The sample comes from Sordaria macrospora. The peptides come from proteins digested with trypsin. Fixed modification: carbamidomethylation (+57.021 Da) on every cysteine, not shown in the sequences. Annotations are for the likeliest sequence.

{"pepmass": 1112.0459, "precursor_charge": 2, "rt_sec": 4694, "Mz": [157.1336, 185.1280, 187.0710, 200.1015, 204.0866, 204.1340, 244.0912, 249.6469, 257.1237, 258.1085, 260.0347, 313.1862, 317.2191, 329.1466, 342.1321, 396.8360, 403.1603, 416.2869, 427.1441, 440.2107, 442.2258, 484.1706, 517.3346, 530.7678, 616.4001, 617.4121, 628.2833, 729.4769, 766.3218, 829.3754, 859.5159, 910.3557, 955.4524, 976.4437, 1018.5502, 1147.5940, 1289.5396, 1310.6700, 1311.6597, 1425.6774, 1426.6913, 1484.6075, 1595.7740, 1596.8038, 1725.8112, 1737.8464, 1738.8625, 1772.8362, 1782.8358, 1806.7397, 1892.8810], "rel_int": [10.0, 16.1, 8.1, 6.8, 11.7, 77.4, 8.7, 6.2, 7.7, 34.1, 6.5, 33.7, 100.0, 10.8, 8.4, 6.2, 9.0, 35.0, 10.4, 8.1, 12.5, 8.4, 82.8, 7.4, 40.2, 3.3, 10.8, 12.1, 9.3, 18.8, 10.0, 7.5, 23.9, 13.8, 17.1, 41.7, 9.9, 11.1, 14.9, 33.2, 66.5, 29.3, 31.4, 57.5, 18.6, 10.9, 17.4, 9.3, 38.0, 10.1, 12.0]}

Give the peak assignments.
* 157.1336 = a2
* 185.1280 = b2
* 187.0710 = internal-EG
* 200.1015 = internal-AQ
* 204.1340 = y2
* 244.0912 = internal-GEG
* 258.1085 = internal-QE
* 313.1862 = b3
* 317.2191 = y3
* 329.1466 = internal-AQE
* 403.1603 = internal-CEL
* 416.2869 = y4
* 442.2258 = b4
* 517.3346 = y5
* 616.4001 = y6
* 628.2833 = b6
* 729.4769 = y7
* 1018.5502 = y9
* 1147.5940 = y10
* 1310.6700 = y11
* 1425.6774 = y12
* 1595.7740 = y14
* 1892.8810 = y17-H2O

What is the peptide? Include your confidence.
LAQEGEGLDYECELVTVIGK (confident, 99%)

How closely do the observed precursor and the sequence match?
Against the calculated m/z of 1112.0461, the error is -0.2 ppm.

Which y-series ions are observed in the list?
y2, y3, y4, y5, y6, y7, y9, y10, y11, y12 and y14.

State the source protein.
Fumarylacetoacetase-like C-terminal domain-containing protein (SMACR_08050, A0A8S8ZQC6), residues 118 to 137.